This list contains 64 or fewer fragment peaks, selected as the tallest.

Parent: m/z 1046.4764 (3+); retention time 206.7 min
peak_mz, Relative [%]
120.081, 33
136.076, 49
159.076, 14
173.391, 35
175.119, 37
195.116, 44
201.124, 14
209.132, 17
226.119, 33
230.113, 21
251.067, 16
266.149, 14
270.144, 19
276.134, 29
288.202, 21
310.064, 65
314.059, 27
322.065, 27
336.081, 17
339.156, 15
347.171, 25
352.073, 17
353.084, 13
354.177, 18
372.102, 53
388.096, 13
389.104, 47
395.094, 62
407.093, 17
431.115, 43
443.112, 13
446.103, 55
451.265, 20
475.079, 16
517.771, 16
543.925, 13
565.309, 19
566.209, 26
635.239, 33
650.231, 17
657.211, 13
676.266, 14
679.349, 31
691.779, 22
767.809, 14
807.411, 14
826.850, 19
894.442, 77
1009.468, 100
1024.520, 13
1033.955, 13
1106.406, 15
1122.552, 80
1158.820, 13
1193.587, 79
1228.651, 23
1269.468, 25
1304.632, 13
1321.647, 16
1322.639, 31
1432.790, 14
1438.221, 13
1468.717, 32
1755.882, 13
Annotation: y1 +R at 175.119 | y2 +L at 288.202 | y3 +Y at 451.265 | y4 +N at 565.309 | y5 +N at 679.349 | y6 +Q at 807.411 | y7 +S at 894.442 | y8 +D at 1009.468 | y9 +L at 1122.552 | y10 +A at 1193.587 | y11 +Q at 1321.647 | y12 +F at 1468.717 | b2 +SA at 159.076 | b3 +A at 230.113 | b10 at 1106.406 | b11 +Y at 1269.468 | internal FQA at 347.171 | imm. F at 120.081 | imm. Y at 136.076
Potential peptides:
1) SAASSYM[+15.9949]NDYYLSTVFQALDSQNNYLR (firm, 99%)
Modified residues: oxidation on M7
Calculated monoisotopic mass: 3136.4084 Da
Precursor mass error: -0.3 ppm
Intensity explained: 40%
Bond coverage: 16 of 26
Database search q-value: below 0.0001

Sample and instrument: Conditions of this sample: organism: human gut microbiota; material: fecal microbes (stool). Protease for the digest: trypsin. Instrument and fragmentation method: Orbitrap Fusion, HCD.